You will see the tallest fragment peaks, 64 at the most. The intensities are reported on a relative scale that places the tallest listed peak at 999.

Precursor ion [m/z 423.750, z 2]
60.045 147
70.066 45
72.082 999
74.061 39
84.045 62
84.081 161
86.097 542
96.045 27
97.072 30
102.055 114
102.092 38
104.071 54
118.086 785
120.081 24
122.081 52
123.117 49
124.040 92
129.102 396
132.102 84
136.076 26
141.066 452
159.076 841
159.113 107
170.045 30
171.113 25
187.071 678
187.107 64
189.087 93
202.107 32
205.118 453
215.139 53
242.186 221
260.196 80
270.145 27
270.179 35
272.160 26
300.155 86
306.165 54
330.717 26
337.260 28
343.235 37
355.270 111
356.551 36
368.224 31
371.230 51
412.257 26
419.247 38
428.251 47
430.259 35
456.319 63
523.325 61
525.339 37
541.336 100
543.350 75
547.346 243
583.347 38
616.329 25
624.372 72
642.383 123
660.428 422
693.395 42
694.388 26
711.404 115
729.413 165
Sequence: GELKITSV
Match probability: 99%
Molecular formula: C37H67N9O13 | Matched intensity: 77% | Cleavages seen: 6 of 7 | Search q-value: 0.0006 | Source protein: Proto-oncogene vav (VAV1, P15498) | Protein positions: 407-414 | Taxon: Homo sapiens | Precursor neutral mass: 845.485 Da | Order taken from the database: G1-E2
Marked peaks: 60.045: imm(S), 72.082: imm(V), 74.061: imm(T), 84.045: imm(E-H2O), 84.081: imm(K-NH3), 86.097: imm(L/I), 102.055: imm(E), 118.086: y(1), 159.076: a(2), 187.071: b(2), 187.107: y(2)-H2O, 189.087: int. TS, 205.118: y(2), 215.139: int. IT, 242.186: int. LK, 272.160: a(3), 300.155: b(3), 306.165: y(3), 330.717: y(6)++, 343.235: int. KIT, 355.270: int. LKI, 371.230: int. ELK, 419.247: y(4), 428.251: b(4), 456.319: int. LKIT, 523.325: b(5)-H2O, 541.336: b(5), 547.346: y(5), 624.372: b(6)-H2O, 642.383: b(6), 660.428: y(6), 711.404: b(7)-H2O, 729.413: b(7)

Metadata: The sample comes from Homo sapiens. Experimental condition: strain: HMy2.C1R transfected with HLA-B*40:02; material: B lymphoblastoid cells; extract: HLA class I-bound peptides (W6/32 immunoaffinity, acid elution). These are peptides measured without any protease digest. Mass spectrometer: Q Exactive. Fragmentation method: HCD.